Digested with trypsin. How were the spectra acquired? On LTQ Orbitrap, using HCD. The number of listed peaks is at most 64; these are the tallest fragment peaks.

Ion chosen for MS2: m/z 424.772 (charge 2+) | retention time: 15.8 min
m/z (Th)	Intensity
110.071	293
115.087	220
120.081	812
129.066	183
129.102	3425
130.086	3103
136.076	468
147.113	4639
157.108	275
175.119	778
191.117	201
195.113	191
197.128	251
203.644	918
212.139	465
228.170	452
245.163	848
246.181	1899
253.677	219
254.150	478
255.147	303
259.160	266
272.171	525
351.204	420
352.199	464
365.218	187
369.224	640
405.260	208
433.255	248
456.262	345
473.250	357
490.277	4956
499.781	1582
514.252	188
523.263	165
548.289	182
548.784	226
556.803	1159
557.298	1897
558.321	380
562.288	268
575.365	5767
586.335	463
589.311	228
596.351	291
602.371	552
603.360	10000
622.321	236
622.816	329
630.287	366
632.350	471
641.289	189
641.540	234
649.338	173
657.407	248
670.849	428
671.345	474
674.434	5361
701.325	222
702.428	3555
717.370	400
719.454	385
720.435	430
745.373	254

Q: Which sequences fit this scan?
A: RYIGIVK (prob. 0.98)

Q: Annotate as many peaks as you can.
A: y1-H2O = 129.102 | y1-NH3 = 130.086 | imm(Y) = 136.076 | y1 = 147.113 | y2-H2O = 228.170 | y2 = 246.181 | a3 = 405.260 | b3 = 433.255 | b4-NH3 = 473.250 | b4 = 490.277 | a5 = 575.365 | b5-NH3 = 586.335 | b5 = 603.360 | a6 = 674.434 | b6 = 702.428

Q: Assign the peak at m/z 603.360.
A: The peak at m/z 603.360 belongs to b5, i.e. the first 5 residues (RYIGI), charge 1+.

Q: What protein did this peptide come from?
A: Heterogeneous nuclear ribonucleoprotein F (HNRNPF, P52597), residues 218 to 224.

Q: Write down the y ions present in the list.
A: y1 and y2.

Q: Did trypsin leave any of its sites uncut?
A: 1 missed: after R1.